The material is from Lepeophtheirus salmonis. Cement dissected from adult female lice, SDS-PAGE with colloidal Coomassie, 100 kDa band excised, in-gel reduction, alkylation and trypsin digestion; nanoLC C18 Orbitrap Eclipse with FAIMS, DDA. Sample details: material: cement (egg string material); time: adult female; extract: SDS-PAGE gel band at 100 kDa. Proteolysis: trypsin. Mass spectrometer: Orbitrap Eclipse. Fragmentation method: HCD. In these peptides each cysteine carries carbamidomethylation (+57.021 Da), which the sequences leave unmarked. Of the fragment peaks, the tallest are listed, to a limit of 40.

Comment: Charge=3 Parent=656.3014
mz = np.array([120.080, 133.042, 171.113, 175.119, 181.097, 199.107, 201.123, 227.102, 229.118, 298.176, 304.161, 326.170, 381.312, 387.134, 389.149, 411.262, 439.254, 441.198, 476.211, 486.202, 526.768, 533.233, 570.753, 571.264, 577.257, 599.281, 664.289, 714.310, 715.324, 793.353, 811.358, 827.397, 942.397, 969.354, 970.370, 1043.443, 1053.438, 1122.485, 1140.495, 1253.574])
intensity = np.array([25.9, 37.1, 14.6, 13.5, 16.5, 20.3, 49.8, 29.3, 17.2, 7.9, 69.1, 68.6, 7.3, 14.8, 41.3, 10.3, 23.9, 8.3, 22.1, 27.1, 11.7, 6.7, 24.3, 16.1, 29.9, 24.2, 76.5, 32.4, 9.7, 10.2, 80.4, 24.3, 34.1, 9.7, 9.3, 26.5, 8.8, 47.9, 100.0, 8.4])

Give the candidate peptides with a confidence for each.
DICPEVIPTMFSTGDER
P(correct): 99%
Not ruled out: none found

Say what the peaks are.
175.119: y1 | 304.161: y2 | 476.211: y4 | 577.257: y5 | 664.289: y6 | 811.358: y7 | 942.397: y8 | 1043.443: y9 | 1140.495: y10 | 570.753: y10++ | 1253.574: y11 | 229.118: b2 | 389.149: b3 | 486.202: b4 | 714.310: b6 | 827.397: b7 | 793.353: y7-H2O | 1122.485: y10-H2O | 201.123: a2 | 171.113: PT-CO internal | 181.097: PT-H2O internal | 199.107: PT internal | 227.102: PE internal | 326.170: PEV internal | 387.134: CPE internal | 411.262: VIPT internal | 439.254: PEVI internal | 120.080: imm. F | 133.042: imm. C(cam)

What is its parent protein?
Female cement gland peroxidase 2 (A0A649ZUF4), residues 287 to 303 (not unique: other genes encoding it, 2).